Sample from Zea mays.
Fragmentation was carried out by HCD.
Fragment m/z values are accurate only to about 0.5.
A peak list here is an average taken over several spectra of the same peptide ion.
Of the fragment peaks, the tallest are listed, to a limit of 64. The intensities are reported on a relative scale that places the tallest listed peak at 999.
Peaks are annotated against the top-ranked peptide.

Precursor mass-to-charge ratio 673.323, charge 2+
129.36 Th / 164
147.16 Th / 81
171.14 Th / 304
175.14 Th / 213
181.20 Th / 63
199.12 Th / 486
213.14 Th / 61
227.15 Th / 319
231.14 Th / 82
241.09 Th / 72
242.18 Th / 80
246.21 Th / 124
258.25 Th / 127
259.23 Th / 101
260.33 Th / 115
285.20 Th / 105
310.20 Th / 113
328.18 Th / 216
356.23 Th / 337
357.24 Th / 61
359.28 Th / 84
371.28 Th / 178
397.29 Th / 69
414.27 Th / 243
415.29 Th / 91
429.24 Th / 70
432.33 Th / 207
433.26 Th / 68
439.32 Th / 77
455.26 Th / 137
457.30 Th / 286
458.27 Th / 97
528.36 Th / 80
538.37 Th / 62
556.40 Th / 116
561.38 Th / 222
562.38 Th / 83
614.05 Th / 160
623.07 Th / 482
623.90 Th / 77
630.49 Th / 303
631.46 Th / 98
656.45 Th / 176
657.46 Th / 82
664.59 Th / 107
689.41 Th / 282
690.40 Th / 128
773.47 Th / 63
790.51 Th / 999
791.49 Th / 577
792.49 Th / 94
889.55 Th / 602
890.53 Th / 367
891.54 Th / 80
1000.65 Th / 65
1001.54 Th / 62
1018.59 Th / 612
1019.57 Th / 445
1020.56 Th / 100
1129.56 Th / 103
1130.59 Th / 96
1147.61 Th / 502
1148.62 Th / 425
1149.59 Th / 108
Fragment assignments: {"790.51": "y6", "1018.59": "y8", "889.55": "y7", "791.49": "y6 iso1", "1147.61": "y9", "199.12": "b2", "623.07": "y10^2", "1019.57": "y8 iso1", "1148.62": "y9 iso1", "890.53": "y7 iso1", "171.14": "a2", "457.30": "b4", "689.41": "y5", "414.27": "y3-H2O", "561.38": "y4", "328.18": "b3", "175.14": "y1", "432.33": "y3", "614.05": "y10-H2O^2", "690.40": "y5 iso1", "246.21": "y2", "556.40": "b5", "310.20": "b3-H2O", "664.59": "parent-H2O^2", "458.27": "b4 iso1", "562.38": "y4 iso1", "528.36": "a5", "439.32": "b4-H2O", "429.24": "a4", "433.26": "y3 iso1", "1000.65": "y8-H2O", "773.47": "y6-NH3", "181.20": "b2-H2O", "538.37": "b5-H2O"}
Rank 1: TPEEVTQEWAR (99%)
Mods: none
Calculated monoisotopic mass: 1344.6310 Da